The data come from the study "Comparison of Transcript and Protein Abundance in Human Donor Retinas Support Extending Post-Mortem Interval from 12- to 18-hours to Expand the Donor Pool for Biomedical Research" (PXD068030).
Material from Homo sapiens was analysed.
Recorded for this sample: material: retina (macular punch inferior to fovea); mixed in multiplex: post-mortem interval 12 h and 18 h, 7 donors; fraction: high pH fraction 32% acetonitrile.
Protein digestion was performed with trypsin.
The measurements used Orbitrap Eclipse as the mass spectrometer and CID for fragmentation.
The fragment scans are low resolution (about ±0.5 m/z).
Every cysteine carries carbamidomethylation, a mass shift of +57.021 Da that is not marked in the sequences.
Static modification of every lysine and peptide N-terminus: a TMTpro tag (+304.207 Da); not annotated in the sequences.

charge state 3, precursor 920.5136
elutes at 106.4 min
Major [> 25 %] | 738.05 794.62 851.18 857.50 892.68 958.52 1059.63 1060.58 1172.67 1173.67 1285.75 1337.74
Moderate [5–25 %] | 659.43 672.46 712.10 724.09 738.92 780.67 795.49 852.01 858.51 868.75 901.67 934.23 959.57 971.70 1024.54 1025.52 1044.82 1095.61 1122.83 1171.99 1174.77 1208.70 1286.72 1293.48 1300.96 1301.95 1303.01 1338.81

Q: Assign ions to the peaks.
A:
y6: 672.46
y8: 857.50
y9: 958.52
y10: 1059.63
y11: 1172.67
y12: 1285.75
y13^2: 712.10
y16^2: 868.75
b3: 659.43
b6: 1024.54
b7: 1095.61
b8: 1208.70
b9: 1337.74
b10^2: 738.05
b11^2: 794.62
b12^2: 851.18
b13^2: 901.67
b16^2: 1044.82
b18^2: 1122.83
b21^2: 1293.48
b13-H2O^2: 892.68
b15-H2O^2: 971.70
y21^2 or b19^2: 1171.99
y8 iso1: 858.51
y9 iso1: 959.57
b6 iso1: 1025.52
y10 iso1: 1060.58
y11 iso1: 1173.67
y12 iso1: 1286.72
b9 iso1: 1338.81

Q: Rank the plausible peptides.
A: LLQYSDALEHLLTTGQGVVLER (confident, 99%)

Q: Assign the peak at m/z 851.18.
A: m/z: 851.18 | Ion: b12^2 | Description: the first 12 residues (LLQYSDALEHLL), charge 2+

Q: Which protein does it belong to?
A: NADH dehydrogenase [ubiquinone] 1 alpha subcomplex subunit 10, mitochondrial (NDUFA10, O95299), residues 140 to 161.

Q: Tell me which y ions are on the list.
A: y6, y8, y9, y10, y11, y12, y13 and y16.